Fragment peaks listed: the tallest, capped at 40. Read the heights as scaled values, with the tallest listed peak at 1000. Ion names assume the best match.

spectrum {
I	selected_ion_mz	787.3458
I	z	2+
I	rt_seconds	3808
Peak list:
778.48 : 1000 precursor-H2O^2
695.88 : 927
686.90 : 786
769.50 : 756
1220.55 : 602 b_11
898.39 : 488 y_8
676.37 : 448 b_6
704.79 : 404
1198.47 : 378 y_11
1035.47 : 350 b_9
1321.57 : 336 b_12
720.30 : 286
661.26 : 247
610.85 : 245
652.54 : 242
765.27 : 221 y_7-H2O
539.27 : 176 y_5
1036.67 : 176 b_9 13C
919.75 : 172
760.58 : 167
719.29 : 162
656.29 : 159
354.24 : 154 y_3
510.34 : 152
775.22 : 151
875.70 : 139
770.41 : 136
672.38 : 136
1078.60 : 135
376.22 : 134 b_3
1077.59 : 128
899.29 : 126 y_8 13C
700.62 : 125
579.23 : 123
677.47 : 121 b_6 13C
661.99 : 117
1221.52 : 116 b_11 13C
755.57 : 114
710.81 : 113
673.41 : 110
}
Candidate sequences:
#1 IVYGDQDPM[+15.9949]GQTSF (confidence 0.90)
Precursor mass error: +0.3 ppm
Bonds covered: 5 of 13
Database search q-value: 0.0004
From protein: Putative protein-lysine deacylase ABHD14B (ABHD14B, Q96IU4)
Protein's organism: Homo sapiens
Neutral mass: 1572.677 Da
Order not fixed by the main ion series: I1-Y3, G4-Q6, D7-M9, G10-Q11, S13-F14

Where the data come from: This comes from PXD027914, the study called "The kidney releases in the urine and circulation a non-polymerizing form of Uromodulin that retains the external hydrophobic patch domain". The sample was prepared from Homo sapiens. Sample conditions: method: Orbitrap Fusion Lumos, chymotrypsin digest, CID. The sample was digested using chymotrypsin. The data were collected using CID fragmentation. Fragment m/z values are accurate only to about 0.5.